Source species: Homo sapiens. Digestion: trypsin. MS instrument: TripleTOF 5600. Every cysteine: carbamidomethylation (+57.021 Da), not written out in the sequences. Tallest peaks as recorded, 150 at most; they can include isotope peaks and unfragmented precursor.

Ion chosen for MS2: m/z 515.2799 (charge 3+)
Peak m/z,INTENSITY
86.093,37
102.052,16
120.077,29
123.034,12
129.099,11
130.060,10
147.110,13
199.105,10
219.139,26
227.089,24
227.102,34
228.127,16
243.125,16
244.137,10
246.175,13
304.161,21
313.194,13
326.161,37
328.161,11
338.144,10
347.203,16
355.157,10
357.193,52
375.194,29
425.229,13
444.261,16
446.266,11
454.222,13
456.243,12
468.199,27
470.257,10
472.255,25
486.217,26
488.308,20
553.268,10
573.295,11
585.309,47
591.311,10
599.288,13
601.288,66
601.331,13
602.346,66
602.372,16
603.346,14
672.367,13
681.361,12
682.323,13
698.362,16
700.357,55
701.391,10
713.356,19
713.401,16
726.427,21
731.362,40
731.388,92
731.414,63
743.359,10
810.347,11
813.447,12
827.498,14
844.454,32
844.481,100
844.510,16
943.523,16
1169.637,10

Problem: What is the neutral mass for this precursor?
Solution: Subtract 1.00728 from the m/z and multiply the result by 3: 1542.818 Da.

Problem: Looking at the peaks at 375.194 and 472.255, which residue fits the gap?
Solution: That is a gap of 97.061, so it matches proline (P) (residue mass 97.053).

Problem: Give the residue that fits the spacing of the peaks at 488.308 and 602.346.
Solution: Gap 114.038: asparagine (N), residue mass 114.043.

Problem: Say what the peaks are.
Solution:
147.110	y1
246.175	y2
488.308	y4
602.346	y5
731.388	y6
844.481	y7
943.523	y8
304.161	b3
375.194	b4
472.255	b5
601.288	b6
700.357	b7
813.447	b8
1169.637	b11
357.193	b4-18
444.261	a5
672.367	a7
355.157	int GAPE
456.243	int VLEN
470.257	int LENL
486.217	int ENLE
86.093	L/I immonium
120.077	F immonium
603.346	y5 M+1

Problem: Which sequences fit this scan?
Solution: VFGAPEVLENLEVK 0.99